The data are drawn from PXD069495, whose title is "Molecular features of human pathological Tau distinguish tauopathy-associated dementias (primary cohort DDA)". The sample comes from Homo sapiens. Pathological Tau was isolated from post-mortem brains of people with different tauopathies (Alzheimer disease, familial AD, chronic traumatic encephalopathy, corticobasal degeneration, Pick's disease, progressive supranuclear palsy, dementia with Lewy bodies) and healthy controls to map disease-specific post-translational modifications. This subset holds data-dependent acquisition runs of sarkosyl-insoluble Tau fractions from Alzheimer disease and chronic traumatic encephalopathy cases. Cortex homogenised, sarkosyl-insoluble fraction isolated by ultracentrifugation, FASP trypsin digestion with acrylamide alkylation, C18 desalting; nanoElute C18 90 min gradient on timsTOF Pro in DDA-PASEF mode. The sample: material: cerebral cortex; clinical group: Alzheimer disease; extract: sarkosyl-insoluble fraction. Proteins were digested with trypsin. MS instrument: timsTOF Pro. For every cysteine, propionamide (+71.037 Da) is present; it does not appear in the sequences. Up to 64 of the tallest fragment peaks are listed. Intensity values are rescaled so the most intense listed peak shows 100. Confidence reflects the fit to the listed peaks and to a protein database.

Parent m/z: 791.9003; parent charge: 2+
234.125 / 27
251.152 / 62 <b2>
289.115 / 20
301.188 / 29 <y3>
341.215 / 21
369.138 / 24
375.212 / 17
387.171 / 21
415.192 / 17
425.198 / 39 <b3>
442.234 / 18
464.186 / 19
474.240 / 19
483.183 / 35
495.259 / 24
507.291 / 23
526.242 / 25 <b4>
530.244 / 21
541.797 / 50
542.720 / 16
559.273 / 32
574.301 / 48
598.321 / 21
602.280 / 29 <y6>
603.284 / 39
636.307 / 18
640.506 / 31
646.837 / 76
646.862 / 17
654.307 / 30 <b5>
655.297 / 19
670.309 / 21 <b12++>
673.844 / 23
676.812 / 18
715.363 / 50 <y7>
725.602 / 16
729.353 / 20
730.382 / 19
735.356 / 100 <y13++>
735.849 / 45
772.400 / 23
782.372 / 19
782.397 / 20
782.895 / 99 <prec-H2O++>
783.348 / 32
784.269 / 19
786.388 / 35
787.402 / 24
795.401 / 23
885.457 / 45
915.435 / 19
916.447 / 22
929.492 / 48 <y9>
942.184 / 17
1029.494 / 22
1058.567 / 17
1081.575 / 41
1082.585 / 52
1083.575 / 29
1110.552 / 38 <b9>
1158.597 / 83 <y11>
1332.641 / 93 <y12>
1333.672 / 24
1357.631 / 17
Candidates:
- IHCTQTLLEGDGPK (confident, 99%)
Formula: C67H111N19O23S | Error: +2.5 ppm | Share of listed intensity explained: 36% | Cleavages seen: 10 of 13 | Species: Homo sapiens | Order not fixed by the main ion series: T6-L7, G10-D11, P13-K14